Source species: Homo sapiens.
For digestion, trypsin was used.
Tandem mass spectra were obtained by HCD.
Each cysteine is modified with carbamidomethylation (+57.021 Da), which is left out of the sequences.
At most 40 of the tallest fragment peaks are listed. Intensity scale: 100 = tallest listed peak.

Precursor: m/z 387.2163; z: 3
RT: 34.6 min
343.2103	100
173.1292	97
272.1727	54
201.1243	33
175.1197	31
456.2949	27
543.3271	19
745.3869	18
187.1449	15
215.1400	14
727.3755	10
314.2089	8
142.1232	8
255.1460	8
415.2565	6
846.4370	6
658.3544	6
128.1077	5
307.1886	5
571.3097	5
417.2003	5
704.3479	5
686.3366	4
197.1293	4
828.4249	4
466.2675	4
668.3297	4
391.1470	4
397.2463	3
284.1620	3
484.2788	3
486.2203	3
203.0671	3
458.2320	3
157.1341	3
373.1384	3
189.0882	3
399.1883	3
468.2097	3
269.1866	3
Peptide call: SIITSDSLAPR
Certainty: 0.99
Could also be: none
PTMs: none; Molecular formula: C49H86N14O18; Calculated mass: 1158.6245 Da; Mass error: +2.3 ppm; Matched intensity: 90%; Protein match: Acyl-coenzyme A synthetase ACSM5, mitochondrial (ACSM5, Q6NUN0); Observed mass: 1158.627 Da; Order not fixed by the main ion series: S1-I2
Assigned peaks: 173.1292 a2; 175.1197 y1; 187.1449 internal-IT-CO; 189.0882 internal-TS; 197.1293 internal-IT-H2O; 201.1243 b2; 203.0671 internal-SD; 215.1400 internal-IT; 255.1460 y2-NH3; 272.1727 y2; 314.2089 b3; 343.2103 y3; 391.1470 internal-TSDS; 397.2463 b4-H2O; 415.2565 b4; 417.2003 internal-ITSD; 456.2949 y4; 484.2788 b5-H2O; 543.3271 y5; 658.3544 y6; 686.3366 b7-H2O; 704.3479 b7; 727.3755 y7-H2O; 745.3869 y7; 828.4249 y8-H2O; 846.4370 y8